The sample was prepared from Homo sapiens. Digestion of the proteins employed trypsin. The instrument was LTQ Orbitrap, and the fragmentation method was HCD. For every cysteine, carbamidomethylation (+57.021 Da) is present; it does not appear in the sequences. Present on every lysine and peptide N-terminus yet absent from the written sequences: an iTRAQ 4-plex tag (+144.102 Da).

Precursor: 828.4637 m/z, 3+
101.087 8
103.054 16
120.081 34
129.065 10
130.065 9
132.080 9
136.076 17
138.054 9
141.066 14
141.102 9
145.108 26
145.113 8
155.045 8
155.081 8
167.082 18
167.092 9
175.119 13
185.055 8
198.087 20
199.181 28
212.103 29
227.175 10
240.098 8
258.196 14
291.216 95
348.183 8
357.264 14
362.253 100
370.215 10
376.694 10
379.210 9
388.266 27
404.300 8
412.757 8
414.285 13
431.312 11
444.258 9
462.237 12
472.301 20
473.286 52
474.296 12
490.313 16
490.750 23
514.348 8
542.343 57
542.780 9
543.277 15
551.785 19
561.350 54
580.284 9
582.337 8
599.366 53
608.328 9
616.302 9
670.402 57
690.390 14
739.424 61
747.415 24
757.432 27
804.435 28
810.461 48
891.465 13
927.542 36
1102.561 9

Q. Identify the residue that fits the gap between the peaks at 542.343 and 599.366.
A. The interval measures 57.023 and matches glycine (G), residue mass 57.021.

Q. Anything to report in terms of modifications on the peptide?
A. The answer is no.

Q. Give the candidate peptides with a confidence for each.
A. LVGQGASAVLLDLPNSGGEAQAK (prob. 99%)

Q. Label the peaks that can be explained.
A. 291.216 y1, 362.253 y2, 490.313 y3, 561.350 y4, 690.390 y5, 747.415 y6, 804.435 y7, 891.465 y8, 1102.561 y10, 551.785 y10²⁺, 608.328 y11²⁺, 258.196 b1, 357.264 b2, 414.285 b3, 542.343 b4, 599.366 b5, 670.402 b6, 757.432 b7, 927.542 b9, 472.301 y3-H2O, 473.286 y3-NH3, 542.780 y10-H2O²⁺, 543.277 y10-NH3²⁺, 582.337 b5-NH3, 739.424 b7-H2O, 810.461 b8-H2O, 514.348 a4, 129.065 internal GA, 199.181 internal LL-CO, 212.103 internal PN, 227.175 internal LL, 145.108 whole tag

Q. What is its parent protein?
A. 3-hydroxyacyl-CoA dehydrogenase type-2 (HSD17B10, Q99714), residues 30 to 52.

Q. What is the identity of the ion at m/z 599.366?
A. Identity of m/z 599.366: b5 - the first 5 residues (LVGQG), charge 1+.

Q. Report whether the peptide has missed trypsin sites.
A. None were missed.